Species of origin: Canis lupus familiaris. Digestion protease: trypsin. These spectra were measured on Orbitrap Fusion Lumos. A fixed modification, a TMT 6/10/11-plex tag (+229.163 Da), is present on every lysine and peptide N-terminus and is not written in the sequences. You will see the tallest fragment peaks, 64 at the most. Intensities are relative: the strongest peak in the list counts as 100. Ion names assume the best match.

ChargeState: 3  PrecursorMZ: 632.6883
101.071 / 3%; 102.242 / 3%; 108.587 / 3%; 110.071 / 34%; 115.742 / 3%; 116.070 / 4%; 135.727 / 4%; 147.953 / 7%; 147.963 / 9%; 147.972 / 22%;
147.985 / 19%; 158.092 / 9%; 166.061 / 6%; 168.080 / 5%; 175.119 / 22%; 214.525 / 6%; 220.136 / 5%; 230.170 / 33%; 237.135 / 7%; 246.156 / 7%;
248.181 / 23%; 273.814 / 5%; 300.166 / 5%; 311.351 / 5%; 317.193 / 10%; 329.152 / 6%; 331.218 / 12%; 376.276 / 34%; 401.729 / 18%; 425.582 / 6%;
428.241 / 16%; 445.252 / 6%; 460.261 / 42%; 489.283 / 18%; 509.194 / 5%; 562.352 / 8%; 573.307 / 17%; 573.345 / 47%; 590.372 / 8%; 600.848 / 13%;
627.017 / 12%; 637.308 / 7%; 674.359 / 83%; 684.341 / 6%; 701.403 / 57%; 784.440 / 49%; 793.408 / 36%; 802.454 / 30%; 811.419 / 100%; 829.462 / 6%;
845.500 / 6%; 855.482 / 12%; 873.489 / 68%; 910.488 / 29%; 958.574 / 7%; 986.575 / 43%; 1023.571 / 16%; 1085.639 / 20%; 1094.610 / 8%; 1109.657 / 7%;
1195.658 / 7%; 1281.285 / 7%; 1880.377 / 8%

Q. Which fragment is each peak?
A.
811.42 y_7
674.36 y_6
873.49 b_6
701.40 b_4
784.44 b_5-H2O
573.35 b_3
986.58 b_7
460.26 b_2
793.41 y_7-H2O
110.07 H immonium
230.17 whole tag
802.45 b_5
910.49 y_8
175.12 y_1
1085.64 b_8
573.31 y_5
1023.57 y_9
855.48 b_6-H2O
627.02 p-NH3^3
331.22 b_1
317.19 y_3
158.09 y_1-NH3
1094.61 y_10
237.14 internal VH
958.57 a_7
1195.66 y_11
246.16 y_2
445.25 y_4
845.50 a_6
300.17 y_3-NH3
101.07 Q immonium

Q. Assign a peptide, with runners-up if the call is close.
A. TELQTALVHTQQAAR (prob. 99%)